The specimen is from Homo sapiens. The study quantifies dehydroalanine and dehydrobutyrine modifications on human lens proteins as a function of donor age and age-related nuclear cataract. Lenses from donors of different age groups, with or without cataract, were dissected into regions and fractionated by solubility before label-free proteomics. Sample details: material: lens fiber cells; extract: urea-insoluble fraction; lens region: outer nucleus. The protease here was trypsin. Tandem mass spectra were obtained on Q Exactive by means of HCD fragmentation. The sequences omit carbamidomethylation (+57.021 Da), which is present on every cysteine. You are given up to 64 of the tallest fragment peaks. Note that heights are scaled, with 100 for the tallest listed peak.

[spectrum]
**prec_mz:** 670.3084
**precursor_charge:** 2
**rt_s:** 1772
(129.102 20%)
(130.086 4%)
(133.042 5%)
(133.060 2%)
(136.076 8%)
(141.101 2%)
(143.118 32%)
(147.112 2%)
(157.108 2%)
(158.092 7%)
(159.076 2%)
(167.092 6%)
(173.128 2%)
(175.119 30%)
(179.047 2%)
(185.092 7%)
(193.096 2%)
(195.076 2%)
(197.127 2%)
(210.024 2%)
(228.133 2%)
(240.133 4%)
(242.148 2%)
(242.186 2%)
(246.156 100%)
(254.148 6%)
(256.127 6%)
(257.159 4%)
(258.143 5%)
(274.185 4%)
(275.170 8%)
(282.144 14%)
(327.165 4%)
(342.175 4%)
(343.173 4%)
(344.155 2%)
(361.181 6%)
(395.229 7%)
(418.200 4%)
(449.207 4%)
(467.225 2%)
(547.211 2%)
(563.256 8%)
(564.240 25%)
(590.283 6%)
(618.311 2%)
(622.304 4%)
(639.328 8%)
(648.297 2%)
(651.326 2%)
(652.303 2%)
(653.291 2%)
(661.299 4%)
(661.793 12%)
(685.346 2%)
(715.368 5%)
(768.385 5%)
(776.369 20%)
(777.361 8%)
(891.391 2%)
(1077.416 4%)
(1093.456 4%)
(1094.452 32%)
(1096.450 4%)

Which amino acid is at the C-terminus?
R, arginine.

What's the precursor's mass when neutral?
1338.602 Da, found by subtracting 1.00728 from the m/z and multiplying the difference by 2.

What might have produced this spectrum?
1) RYQ(deam)DWGATN(deam)AR | highly likely, 95%

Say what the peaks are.
175.119: y1
246.156: y2
361.181: y3
590.283: y6
776.369: y7
891.391: y8
449.207: b3
564.240: b4
1094.452: b9
157.108: y1-H2O
158.092: y1-NH3
343.173: y3-H2O
344.155: y3-NH3
547.211: b4-NH3
1077.416: b9-NH3
661.299: parent-H2O 2+
661.793: parent-NH3 2+
136.076: imm. Y

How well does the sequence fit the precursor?
The deviation from the calculated m/z of 670.3049 is +5.2 ppm.

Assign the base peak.
m/z 246.156 corresponds to y2, i.e. the last 2 residues (AR), charge 1+.